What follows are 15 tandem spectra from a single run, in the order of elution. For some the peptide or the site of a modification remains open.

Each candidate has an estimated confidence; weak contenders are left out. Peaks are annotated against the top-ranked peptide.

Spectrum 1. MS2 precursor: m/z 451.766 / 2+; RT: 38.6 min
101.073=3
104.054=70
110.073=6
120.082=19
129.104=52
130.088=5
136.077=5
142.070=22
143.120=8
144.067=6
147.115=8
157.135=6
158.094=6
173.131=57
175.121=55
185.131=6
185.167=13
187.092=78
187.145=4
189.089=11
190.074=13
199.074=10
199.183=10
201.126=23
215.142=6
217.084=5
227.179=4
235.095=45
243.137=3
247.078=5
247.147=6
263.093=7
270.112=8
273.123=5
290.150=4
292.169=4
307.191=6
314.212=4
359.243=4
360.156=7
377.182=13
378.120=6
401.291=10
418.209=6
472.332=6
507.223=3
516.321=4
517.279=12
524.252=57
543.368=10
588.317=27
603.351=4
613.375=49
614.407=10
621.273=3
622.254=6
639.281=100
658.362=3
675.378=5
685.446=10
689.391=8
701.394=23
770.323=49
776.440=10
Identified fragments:
175.121,y1+ +R
359.243,y3+ +AI
472.332,y4+ +I
543.368,y5+ +A
614.407,y6+ +A
685.446,y7+ +A
217.084,b2+ +DT
158.094,y1-NH3+
199.074,b2-H2O+
270.112,b3-H2O+
189.089,a2+
First choice: DTAAAIAIR with an M+1 precursor
Reliability: 90%
Monoisotopic mass: 900.5029 Da

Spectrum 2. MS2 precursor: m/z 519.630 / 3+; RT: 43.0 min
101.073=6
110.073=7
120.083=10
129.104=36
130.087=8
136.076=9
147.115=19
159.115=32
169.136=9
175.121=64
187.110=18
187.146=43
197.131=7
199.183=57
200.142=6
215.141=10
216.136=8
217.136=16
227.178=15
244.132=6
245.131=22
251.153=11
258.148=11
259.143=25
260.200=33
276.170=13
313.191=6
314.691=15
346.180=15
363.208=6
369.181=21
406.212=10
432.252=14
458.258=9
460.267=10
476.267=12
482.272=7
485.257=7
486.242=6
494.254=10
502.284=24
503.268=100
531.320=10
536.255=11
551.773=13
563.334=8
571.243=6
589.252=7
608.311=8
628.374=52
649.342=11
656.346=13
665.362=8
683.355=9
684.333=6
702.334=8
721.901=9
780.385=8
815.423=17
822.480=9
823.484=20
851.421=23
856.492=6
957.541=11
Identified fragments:
147.115,y1+ +K
260.200,y2+ +L
432.252,y4+ +GD
531.320,y5+ +V
628.374,y6+ +P
314.691,y6++
856.492,y8+ +DI
957.541,y9+ +T
665.362,y12++ +EDK
721.901,y13++ +I
227.178,b2+ +II
815.423,b7+
129.104,y1-H2O+
130.087,y1-NH3+
656.346,y12-H2O++
199.183,a2+
369.181,internal-PVGD
First choice: IIEDKTDIPVGDLK with an M+1 precursor
Reliability: 99%
Monoisotopic mass: 1554.8505 Da

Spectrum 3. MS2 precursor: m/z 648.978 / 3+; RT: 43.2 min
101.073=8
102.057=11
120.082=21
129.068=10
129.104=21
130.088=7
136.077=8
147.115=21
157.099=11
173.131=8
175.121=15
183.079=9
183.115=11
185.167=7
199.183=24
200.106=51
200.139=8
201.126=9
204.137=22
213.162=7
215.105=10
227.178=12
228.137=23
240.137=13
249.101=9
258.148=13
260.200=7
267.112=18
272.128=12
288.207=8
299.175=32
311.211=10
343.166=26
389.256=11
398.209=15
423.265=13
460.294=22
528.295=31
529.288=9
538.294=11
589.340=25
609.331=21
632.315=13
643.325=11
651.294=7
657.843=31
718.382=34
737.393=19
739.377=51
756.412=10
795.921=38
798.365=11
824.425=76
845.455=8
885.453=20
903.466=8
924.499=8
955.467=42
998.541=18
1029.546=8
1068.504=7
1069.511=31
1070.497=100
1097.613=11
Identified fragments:
175.121,y1+ +R
288.207,y2+ +I
389.256,y3+ +T
460.294,y4+ +A
589.340,y5+ +E
718.382,y6+ +E
903.466,y8+ +GQ
267.112,b2+ +EH
651.294,b5+ +PTW
798.365,b6+ +F
885.453,y8-H2O+
249.101,b2-H2O+
102.057,a1+
101.073,imm Q
120.082,imm F
First choice: EHPTWFENGQEEATIR with an M+1 precursor
Reliability: 95%
Monoisotopic mass: 1942.8810 Da

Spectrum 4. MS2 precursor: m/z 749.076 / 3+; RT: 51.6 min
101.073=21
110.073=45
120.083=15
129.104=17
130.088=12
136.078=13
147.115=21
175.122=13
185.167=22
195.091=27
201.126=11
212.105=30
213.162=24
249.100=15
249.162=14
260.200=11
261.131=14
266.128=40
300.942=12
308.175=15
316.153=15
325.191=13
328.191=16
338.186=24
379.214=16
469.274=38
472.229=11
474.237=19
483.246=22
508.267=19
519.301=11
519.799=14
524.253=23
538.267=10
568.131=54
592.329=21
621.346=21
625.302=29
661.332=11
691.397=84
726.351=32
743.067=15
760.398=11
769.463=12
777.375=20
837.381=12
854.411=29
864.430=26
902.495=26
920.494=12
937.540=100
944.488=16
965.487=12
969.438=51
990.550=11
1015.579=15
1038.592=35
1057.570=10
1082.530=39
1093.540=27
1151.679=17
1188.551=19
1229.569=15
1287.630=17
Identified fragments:
147.115,y1+ +K
260.200,y2+ +I
519.301,y5+ +AGM
937.540,y9+
469.274,y9++
1038.592,y10+ +T
519.799,y10++
1151.679,y11+ +L
266.128,b2+ +HQ
379.214,b3+ +I
621.346,b5+ +EL
864.430,b7+ +QD
965.487,b8+ +T
483.246,b8++
1093.540,b9+ +Q
129.104,y1-H2O+
130.088,y1-NH3+
249.100,b2-NH3+
474.237,b8-H2O++
538.267,b9-H2O++
743.067,p-NH3+++
101.073,imm Q
110.073,imm H
First choice: HQIELQDTQLTPAHLAGMIK with an M+1 precursor
Reliability: 99%
Monoisotopic mass: 2243.1732 Da

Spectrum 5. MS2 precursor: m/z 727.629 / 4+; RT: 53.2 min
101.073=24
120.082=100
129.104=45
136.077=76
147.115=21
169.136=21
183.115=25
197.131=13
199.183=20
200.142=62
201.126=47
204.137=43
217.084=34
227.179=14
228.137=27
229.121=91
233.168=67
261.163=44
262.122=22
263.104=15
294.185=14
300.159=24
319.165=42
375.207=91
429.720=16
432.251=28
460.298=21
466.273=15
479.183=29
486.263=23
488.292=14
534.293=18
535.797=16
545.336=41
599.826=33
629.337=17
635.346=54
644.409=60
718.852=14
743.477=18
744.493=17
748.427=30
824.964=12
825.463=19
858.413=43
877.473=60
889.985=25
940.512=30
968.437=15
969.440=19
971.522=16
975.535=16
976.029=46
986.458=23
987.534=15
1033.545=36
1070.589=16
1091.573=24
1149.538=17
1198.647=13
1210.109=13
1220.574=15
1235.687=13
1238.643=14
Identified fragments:
147.115,y1+ +K
294.185,y2+ +F
183.115,y3++ +A
466.273,y4+ +T
629.337,y5+ +Y
858.413,y7+ +ND
1149.538,y9+ +YQ
1220.574,y10+ +A
261.163,b2+ +LF
375.207,b3+ +N
488.292,b4+ +I
129.104,y1-H2O+
969.440,y8-NH3+
233.168,a2+
460.298,a4+
101.073,imm Q
120.082,imm F
136.077,imm Y
First choice: LFNIPVSGTHAHALVQAYQNDYTAFK with an M+2 precursor
Reliability: 55%
Close rivals: LFNIPVSGTHAHALVQ[Deamidated]AYQNDYTAFK with an M+1 precursor - 35%
The 1 Da shift has two readings: isotope or deamidation.

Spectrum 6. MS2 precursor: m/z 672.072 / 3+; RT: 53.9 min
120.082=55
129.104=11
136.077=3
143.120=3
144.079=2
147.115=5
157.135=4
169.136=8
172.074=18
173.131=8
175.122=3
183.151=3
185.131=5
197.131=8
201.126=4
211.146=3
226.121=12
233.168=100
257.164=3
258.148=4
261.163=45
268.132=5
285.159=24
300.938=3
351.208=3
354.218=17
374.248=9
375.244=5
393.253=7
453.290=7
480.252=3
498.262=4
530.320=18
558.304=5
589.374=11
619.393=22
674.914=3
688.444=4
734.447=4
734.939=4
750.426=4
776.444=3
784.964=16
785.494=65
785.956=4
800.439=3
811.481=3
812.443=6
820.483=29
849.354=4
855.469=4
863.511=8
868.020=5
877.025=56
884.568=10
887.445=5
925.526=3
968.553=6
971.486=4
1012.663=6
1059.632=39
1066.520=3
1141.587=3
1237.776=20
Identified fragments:
175.122,y1+ +R
375.244,y3+ +LS
589.374,y5+ +TI
688.444,y6+ +V
785.494,y7+ +P
393.253,y7++
884.568,y8+ +V
1012.663,y9+ +K
1237.776,y11+ +PQ
619.393,y11++
784.964,y14++ +TTE
820.483,y15++ +A
877.025,y16++ +L
261.163,b2+ +FI
374.248,b3+ +L
674.914,y12-H2O++
776.444,y14-NH3++
811.481,y15-H2O++
855.469,b8-H2O+
868.020,b16-NH3++
233.168,a2+
157.135,internal-LA-CO
169.136,internal-VP-CO
173.131,internal-VT-CO
185.131,internal-LA
197.131,internal-VP
201.126,internal-VT
226.121,internal-PQ
257.164,internal-QK
354.218,internal-PQK
453.290,internal-PQKV
120.082,imm F
First choice: FILATTEPQKVPVTILSR with an M+1 precursor
Reliability: 99%
Monoisotopic mass: 2012.1670 Da

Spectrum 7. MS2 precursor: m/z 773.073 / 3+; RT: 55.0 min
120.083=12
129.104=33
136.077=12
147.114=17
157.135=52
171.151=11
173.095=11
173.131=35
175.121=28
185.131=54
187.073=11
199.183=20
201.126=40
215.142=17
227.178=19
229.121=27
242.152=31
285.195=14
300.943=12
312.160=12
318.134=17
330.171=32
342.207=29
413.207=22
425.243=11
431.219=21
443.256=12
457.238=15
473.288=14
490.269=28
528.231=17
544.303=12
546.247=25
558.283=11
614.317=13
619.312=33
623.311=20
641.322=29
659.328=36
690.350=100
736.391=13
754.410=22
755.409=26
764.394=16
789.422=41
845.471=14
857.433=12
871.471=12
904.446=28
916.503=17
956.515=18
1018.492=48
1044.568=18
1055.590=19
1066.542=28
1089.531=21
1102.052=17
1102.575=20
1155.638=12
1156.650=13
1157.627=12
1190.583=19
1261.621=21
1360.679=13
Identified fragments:
175.121,y1+ +R
490.269,y4+ +SVE
619.312,y5+ +E
690.350,y6+ +A
789.422,y7+ +V
904.446,y8+ +D
1018.492,y9+ +N
1089.531,y10+ +A
1190.583,y11+ +T
1261.621,y12+ +A
1360.679,y13+ +V
1066.542,y21++
1102.052,y22++ +A
185.131,b2+ +IA
242.152,b3+ +G
956.515,b10+
1055.590,b11+ +V
764.394,b16++
871.471,y17-H2O++
157.135,a2+
173.095,internal-AT
187.073,internal-AD
201.126,internal-VE-CO
229.121,internal-VE
First choice: IAGADEATKVVATANDVAESVER with an M+1 precursor
Reliability: 99%
Monoisotopic mass: 2315.1605 Da

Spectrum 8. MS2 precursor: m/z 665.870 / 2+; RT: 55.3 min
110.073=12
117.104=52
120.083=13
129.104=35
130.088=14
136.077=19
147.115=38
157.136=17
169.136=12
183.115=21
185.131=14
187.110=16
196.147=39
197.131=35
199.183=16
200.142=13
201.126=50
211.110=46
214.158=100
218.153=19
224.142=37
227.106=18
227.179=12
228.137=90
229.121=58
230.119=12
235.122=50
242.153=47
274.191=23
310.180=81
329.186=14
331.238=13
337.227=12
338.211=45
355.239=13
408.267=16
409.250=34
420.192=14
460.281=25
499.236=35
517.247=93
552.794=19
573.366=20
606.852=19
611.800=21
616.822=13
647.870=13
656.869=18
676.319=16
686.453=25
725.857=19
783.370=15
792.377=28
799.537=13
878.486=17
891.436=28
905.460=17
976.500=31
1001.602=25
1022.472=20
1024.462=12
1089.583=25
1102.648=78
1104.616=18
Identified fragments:
420.192,y3+ +HTY
517.247,y4+ +P
792.377,y6+ +FQ
905.460,y7+ +I
976.500,y8+ +A
1089.583,y9+ +I
242.153,b2+ +QI
355.239,b3+ +I
499.236,y4-H2O+
224.142,b2-H2O+
337.227,b3-H2O+
338.211,b3-NH3+
408.267,b4-H2O+
409.250,b4-NH3+
214.158,a2+
656.869,p-H2O++
110.073,imm H
120.083,imm F
136.077,imm Y
First choice: QIIAIFQPHTY
Reliability: 99%
Monoisotopic mass: 1329.7081 Da

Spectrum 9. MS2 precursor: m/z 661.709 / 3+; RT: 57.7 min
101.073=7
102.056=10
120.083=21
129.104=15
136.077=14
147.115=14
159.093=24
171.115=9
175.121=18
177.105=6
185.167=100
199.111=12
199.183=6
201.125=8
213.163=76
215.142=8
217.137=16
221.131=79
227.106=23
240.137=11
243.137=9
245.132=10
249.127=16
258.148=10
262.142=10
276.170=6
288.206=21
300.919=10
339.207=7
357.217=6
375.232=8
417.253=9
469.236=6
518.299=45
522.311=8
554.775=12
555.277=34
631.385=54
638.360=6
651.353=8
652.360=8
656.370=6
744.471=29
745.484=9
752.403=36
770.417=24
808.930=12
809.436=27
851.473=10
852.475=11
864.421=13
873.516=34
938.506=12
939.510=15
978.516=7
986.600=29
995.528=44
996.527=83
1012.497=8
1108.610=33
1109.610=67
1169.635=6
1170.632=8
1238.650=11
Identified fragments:
175.121,y1+ +R
288.206,y2+ +I
417.253,y3+ +E
518.299,y4+ +T
631.385,y5+ +L
744.471,y6+ +I
873.516,y7+ +E
986.600,y8+ +L
258.148,b2+ +EK
656.370,b6+
770.417,b7+ +N
1238.650,b11+
240.137,b2-H2O+
638.360,b6-H2O+
752.403,b7-H2O+
102.056,a1+
469.236,internal-PELE
First choice: EKAVEVNPELEILTEIR with an M+1 precursor
Reliability: 95%
Monoisotopic mass: 1981.0732 Da

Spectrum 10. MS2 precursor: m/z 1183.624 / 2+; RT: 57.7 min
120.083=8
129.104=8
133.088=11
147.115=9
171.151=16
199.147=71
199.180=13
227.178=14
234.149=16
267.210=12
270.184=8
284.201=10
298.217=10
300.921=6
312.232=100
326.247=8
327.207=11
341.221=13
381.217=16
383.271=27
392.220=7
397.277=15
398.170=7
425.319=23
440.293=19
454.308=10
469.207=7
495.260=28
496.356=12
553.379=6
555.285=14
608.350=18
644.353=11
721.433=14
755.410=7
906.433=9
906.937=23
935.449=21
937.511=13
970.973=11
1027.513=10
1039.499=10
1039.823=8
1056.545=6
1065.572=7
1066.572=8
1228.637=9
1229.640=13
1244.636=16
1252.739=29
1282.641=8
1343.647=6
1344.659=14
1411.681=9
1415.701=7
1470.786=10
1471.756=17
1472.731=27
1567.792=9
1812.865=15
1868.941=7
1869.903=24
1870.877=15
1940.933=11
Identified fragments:
147.115,y1+ +K
234.149,y2+ +S
381.217,y3+ +F
495.260,y4+ +N
608.350,y5+ +L
721.433,y6+ +L
937.511,y8+ +SE
1344.659,y11+ +DYQ[Deamidated]
1812.865,y16+
906.937,y16++
935.449,y17++ +G
199.147,b2+ +VV
312.232,b3+ +I
425.319,b4+ +I
496.356,b5+ +A
553.379,b6+ +G
129.104,y1-H2O+
1282.641,b13-NH3+
1411.681,b14-NH3+
171.151,a2+
298.217,internal-IIA
326.247,internal-VII
341.221,internal-LLN
398.170,internal-GPNE
469.207,internal-PNEGA
120.083,imm F
First choice: VVIIAGPNEGADYQ[Deamidated]SELLNFSK with an M+1 precursor
Reliability: 55%
Close rivals: VVIIAGPN[Deamidated]EGADYQSELLNFSK with an M+1 precursor - 35%

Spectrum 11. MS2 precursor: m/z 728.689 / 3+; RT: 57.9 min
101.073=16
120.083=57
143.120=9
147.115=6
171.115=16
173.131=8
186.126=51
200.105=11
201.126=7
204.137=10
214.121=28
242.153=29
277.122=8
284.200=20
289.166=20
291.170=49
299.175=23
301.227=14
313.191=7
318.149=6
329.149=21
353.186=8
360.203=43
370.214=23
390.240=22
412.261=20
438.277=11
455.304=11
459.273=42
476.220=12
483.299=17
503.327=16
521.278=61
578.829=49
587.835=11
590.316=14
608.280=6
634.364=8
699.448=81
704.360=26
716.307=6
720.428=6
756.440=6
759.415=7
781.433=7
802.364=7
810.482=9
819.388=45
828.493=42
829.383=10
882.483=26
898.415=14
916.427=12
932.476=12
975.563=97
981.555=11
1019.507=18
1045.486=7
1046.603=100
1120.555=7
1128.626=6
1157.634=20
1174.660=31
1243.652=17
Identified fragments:
289.166,y3+ +GGR
360.203,y4+ +A
459.273,y5+ +V
590.316,y6+ +M
704.360,y7+ +N
819.388,y8+ +D
932.476,y9+ +L
1019.507,y10+ +S
1120.555,y11+ +T
716.307,b6+
916.427,b8+ +LS
802.364,y8-NH3+
898.415,b8-H2O+
1045.486,b9-H2O+
120.083,imm F
First choice: ENSHTFLSFTSLDNMVAGGR with an M+1 precursor
Reliability: 99%
Monoisotopic mass: 2182.0113 Da

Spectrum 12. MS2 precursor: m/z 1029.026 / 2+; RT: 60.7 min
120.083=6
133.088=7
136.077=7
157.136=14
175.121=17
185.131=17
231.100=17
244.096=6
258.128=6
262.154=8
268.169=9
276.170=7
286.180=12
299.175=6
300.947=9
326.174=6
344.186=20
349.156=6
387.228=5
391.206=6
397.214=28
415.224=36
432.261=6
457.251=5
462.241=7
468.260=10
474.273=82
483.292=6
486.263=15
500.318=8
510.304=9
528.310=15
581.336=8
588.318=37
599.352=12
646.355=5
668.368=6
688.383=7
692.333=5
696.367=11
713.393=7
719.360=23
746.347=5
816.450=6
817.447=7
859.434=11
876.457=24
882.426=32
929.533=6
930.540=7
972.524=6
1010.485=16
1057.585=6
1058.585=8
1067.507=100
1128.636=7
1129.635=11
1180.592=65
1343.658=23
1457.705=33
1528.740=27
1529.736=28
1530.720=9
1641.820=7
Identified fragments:
175.121,y1+ +R
276.170,y2+ +T
474.273,y4+ +PT
588.318,y5+ +N
719.360,y6+ +M
882.426,y7+ +Y
1010.485,y8+ +Q
1067.507,y9+ +G
1180.592,y10+ +L
1343.658,y11+ +Y
1457.705,y12+ +N
1528.740,y13+ +A
1641.820,y14+ +L
185.131,b2+ +AI
286.180,b3+ +T
415.224,b4+ +E
528.310,b5+ +L
599.352,b6+ +A
713.393,b7+ +N
876.457,b8+ +Y
457.251,y4-NH3+
268.169,b3-H2O+
397.214,b4-H2O+
510.304,b5-H2O+
581.336,b6-H2O+
696.367,b7-NH3+
859.434,b8-NH3+
972.524,b9-NH3+
157.136,a2+
387.228,a4+
500.318,a5+
231.100,internal-TE
299.175,internal-LAN
326.174,internal-ITE-H2O
344.186,internal-ITE
349.156,internal-ANY
391.206,internal-NYL
462.241,internal-LANY
136.077,imm Y
1529.736,y13+ iso1
First choice: AITELANYLGQYMNPTTR with an M+1 precursor
Reliability: 99%
Monoisotopic mass: 2055.0095 Da

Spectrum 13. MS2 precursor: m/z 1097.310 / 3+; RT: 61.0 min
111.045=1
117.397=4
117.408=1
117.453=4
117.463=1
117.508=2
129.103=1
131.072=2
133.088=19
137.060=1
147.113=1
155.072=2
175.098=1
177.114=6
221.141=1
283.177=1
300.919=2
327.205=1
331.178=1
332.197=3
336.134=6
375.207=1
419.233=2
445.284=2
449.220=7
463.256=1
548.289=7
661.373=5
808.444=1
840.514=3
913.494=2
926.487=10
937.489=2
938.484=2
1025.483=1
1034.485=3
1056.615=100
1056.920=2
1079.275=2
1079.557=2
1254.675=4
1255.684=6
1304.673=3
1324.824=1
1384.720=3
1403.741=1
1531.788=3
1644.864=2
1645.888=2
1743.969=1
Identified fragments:
147.113,y1+ +K
332.197,y3+ +QG
445.284,y4+ +I
129.103,y1-H2O+
First choice: IERLLTIMAHLTDIIKIGGTQVPSELIQGK with an M+2 precursor
Reliability: 50%
Close rivals: IERLLTIMAHLTDIIKIGGTQ[Deamidated]VPSELIQGK with an M+1 precursor - 5%
The 1 Da shift has two readings: isotope or deamidation.

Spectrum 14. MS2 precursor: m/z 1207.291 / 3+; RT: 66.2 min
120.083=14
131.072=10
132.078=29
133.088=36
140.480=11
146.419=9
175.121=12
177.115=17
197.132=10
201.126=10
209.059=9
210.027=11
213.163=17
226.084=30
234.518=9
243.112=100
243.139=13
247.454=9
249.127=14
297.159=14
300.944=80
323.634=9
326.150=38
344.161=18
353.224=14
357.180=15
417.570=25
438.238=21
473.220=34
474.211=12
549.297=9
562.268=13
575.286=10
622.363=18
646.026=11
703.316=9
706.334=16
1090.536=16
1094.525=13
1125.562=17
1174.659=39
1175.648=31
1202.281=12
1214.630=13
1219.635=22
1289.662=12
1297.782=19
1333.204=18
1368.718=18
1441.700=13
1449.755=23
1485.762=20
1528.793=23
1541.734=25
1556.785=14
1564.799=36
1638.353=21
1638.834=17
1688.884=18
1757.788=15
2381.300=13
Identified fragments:
438.238,y4+
622.363,y6+ +AL
1175.648,y11+
1219.635,y22++
1333.204,y24++ +NL
1368.718,y25++ +A
1485.762,y27++ +AY
1564.799,y29++ +AS
1638.353,y30++ +F
1688.884,y31++ +T
243.112,b2+ +NQ
344.161,b3+ +T
562.268,b5+ +FA
201.126,y2-NH3+
226.084,b2-NH3+
326.150,b3-H2O+
473.220,b4-H2O+
474.211,b4-NH3+
703.316,b7-NH3+
243.139,internal-LE
249.127,internal-TF
120.083,imm F
First choice: NQTFASAYANLLETETGFKLEDPN[Deamidated]DILALGYAK with an M+1 precursor
Reliability: 45%
Close rivals: NQTFASAYAN[Deamidated]LLETETGFKLEDPNDILALGYAK with an M+1 precursor - 40%

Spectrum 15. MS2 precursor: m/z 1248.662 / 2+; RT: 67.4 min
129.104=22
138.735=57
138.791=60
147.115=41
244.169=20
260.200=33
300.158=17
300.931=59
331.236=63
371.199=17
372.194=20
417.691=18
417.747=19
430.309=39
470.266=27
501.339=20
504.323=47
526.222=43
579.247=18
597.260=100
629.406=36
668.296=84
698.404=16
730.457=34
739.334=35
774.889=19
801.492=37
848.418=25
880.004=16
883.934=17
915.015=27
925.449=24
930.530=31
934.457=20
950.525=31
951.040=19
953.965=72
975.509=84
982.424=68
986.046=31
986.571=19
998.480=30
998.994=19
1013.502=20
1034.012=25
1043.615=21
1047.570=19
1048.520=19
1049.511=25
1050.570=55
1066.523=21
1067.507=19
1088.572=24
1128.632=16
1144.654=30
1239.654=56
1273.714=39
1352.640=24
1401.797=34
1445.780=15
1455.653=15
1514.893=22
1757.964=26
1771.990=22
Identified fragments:
147.115,y1+ +K
260.200,y2+ +L
331.236,y3+ +A
430.309,y4+ +V
501.339,y5+ +A
629.406,y7+ +GA
730.457,y8+ +T
801.492,y9+ +A
930.530,y10+ +E
1043.615,y11+ +L
1144.654,y12+ +T
1273.714,y13+ +E
1401.797,y14+ +K
1514.893,y15+ +L
1757.964,y17+ +NE
915.015,y18++ +A
950.525,y19++ +A
986.046,y20++ +A
1050.570,y21++ +E
300.158,b3+ +EGL
526.222,b5+ +D[Dehydrated]E
597.260,b6+ +A
668.296,b7+ +A
739.334,b8+ +A
982.424,b10+ +NE
1352.640,b13+ +LKE
848.418,b16++ +TLE
883.934,b17++ +A
934.457,b18++ +T
998.480,b20++ +GA
1034.012,b21++ +A
129.104,y1-H2O+
579.247,b6-H2O+
774.889,b15-H2O++
925.449,b18-H2O++
953.965,b19-H2O++
1239.654,p-H2O++
First choice: EGLD[Dehydrated]EAAANELKETLEATGAAVALK
Reliability: 80%
Close rivals: E[Dehydrated]GLDEAAANELKETLEATGAAVALK - 5%
The peaks do not settle the modification site.

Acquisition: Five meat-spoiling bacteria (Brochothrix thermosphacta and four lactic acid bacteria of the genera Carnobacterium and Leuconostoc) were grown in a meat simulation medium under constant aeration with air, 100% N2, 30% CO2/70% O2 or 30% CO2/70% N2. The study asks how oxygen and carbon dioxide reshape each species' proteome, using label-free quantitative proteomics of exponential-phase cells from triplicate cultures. Recorded for this sample: material: bacterial cells; medium: meat simulation medium; time: exponential growth phase. Digestion of the proteins employed trypsin. The measurements used Q Exactive HF-X as the mass spectrometer and HCD for fragmentation.